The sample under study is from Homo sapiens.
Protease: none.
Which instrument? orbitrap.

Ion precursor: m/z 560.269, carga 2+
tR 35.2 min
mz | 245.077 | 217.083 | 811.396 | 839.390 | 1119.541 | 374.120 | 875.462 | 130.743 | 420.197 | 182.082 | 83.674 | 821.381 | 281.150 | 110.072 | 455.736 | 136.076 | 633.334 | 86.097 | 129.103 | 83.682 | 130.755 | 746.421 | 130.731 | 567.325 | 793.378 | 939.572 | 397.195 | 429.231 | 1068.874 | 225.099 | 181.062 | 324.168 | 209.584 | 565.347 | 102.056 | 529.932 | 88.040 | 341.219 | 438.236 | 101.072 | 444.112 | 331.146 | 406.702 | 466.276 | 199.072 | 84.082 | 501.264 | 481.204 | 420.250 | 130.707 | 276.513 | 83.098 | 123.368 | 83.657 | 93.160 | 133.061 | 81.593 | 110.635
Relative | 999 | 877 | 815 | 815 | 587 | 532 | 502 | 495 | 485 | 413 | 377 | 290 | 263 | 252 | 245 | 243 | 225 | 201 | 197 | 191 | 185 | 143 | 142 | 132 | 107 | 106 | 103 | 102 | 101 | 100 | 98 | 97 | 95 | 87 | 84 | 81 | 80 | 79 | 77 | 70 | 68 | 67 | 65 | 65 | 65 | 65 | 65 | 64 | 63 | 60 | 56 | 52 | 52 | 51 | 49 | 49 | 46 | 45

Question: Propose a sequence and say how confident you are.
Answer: {"DEELKSHVY": "99%"}

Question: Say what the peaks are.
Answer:
| m/z | ion |
|---|---|
| 84.082 | imm. K-NH3 |
| 86.097 | imm. L/I |
| 88.040 | a1 |
| 102.056 | imm. E |
| 110.072 | imm. H |
| 136.076 | imm. Y |
| 182.082 | y1 |
| 217.083 | a2 |
| 225.099 | internal SH |
| 245.077 | b2 |
| 281.150 | y2 |
| 324.168 | internal SHV |
| 374.120 | b3 |
| 420.197 | b7++ |
| 429.231 | y7-H2O++ |
| 438.236 | y7++ |
| 466.276 | internal LKSH |
| 633.334 | y5 |
| 746.421 | y6 |
| 811.396 | a7 |
| 821.381 | b7-H2O |
| 839.390 | b7 |
| 875.462 | y7 |

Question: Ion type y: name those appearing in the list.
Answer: y1, y2, y5, y6 and y7.

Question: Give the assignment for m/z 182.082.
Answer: The identity of the m/z 182.082 peak is y1: the last residue (Y), charge 1+.

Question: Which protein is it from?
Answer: Protein unc-13 homolog B (UNC13B, O14795), residues 453 to 461.